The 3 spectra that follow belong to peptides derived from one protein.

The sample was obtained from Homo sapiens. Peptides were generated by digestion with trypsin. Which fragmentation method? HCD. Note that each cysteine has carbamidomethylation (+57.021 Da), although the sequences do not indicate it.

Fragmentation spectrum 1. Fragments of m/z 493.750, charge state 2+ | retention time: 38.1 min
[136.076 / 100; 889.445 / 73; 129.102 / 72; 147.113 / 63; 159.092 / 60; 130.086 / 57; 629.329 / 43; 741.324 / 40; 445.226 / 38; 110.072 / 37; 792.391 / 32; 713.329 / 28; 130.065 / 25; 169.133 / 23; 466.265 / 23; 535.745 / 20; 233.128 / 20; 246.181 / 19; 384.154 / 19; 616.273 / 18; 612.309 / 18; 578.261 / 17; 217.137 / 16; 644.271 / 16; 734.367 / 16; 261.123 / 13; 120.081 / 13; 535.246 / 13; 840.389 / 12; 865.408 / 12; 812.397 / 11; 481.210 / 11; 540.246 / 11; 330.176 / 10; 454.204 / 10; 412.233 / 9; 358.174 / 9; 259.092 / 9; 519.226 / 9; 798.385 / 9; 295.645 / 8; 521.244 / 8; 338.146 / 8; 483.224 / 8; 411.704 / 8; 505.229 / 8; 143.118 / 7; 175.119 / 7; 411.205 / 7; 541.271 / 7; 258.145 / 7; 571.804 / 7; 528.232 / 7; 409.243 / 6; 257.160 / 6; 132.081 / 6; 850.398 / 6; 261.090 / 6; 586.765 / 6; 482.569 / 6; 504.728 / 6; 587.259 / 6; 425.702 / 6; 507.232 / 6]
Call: PPYYGYVK
Confidence: probable, 90%
Peak identities: y1-H2O 129.102; y1-NH3 130.086; Y immonium 136.076; y1 147.113; internal PY-CO 233.128; y2 246.181; internal PY 261.123; b3 358.174; internal YYG 384.154; y3 409.243; y7^2 445.226; y4 466.265; internal PYYG 481.210; internal YGYV 483.224; b4 521.244; b5 578.261; y5 629.329; internal PYYGY 644.271; a6 713.329; b6 741.324; y6 792.391; a7 812.397; b7 840.389; y7 889.445

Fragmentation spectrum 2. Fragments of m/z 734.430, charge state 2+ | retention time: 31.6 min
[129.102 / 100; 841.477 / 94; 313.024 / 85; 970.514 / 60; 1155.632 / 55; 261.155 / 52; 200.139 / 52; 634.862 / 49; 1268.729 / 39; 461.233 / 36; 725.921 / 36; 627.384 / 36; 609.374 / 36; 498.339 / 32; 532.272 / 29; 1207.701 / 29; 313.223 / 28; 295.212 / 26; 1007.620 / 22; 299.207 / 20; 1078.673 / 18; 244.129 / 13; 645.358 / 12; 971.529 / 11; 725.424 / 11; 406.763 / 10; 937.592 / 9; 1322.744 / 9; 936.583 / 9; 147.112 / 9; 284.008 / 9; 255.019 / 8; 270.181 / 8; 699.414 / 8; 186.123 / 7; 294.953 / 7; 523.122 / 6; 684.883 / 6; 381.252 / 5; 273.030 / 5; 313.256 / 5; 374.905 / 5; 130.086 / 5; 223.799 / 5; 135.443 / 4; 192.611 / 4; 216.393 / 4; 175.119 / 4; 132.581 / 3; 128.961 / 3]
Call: AKLGKEPVLAAENK
Confidence: confident, 99%
Peak identities: y1-H2O 129.102; y1-NH3 130.086; y1 147.112; internal GK 186.123; b2 200.139; y2-NH3 244.129; y2 261.155; b3-H2O 295.212; internal KLG 299.207; b3 313.223; y4 461.233; b5 498.339; y5 532.272; b6-H2O 609.374; b6 627.384; y12^2 634.862; y6 645.358; parent-H2O^2 725.424; parent-NH3^2 725.921; y8 841.477; b9 936.583; b9 isotope 937.592; y9 970.514; b10 1007.620; b11 1078.673; y11 1155.632; b12 1207.701; y12 1268.729

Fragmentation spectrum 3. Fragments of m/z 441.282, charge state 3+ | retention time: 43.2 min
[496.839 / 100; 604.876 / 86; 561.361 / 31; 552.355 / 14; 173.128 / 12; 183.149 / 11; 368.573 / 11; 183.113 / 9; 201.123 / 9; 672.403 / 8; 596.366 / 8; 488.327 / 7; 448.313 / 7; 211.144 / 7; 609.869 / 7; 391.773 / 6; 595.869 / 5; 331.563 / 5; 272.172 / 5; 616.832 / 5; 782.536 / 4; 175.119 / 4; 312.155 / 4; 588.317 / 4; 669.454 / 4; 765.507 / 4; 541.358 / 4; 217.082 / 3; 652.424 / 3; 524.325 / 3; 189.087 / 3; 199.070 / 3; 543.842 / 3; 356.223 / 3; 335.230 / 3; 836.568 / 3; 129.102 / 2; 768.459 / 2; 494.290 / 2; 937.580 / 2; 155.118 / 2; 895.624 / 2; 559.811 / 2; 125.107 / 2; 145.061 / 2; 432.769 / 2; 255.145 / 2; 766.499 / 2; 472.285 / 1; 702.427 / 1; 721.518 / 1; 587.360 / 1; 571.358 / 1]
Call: LSEPLLKLRPR
Confidence: confident, 99%
Peak identities: a2 173.128; y1 175.119; b2-H2O 183.113; internal PL-CO 183.149; internal SE-CO 189.087; internal SE-H2O 199.070; b2 201.123; internal PL 211.144; internal SE 217.082; y2-NH3 255.145; y2 272.172; b3-H2O 312.155; y8^3 331.563; y5^2 335.230; y6^2 391.773; y7^2 448.313; y8-NH3^2 488.327; y8^2 496.839; y4-NH3 524.325; y4 541.358; y9-H2O^2 552.355; y9^2 561.361; y10-H2O^2 595.869; y10-NH3^2 596.366; y10^2 604.876; y5-NH3 652.424; y5 669.454; y6-NH3 765.507; y6 782.536; y7 895.624

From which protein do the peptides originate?
DNA-dependent metalloprotease SPRTN (SPRTN, Q9H040).

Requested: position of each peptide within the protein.
LSEPLLKLRPR (92-102), PPYYGYVK (177-184), AKLGKEPVLAAENK (226-239).

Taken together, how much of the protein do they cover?
The peptides cover 33 of the 489 residues, i.e. 7%.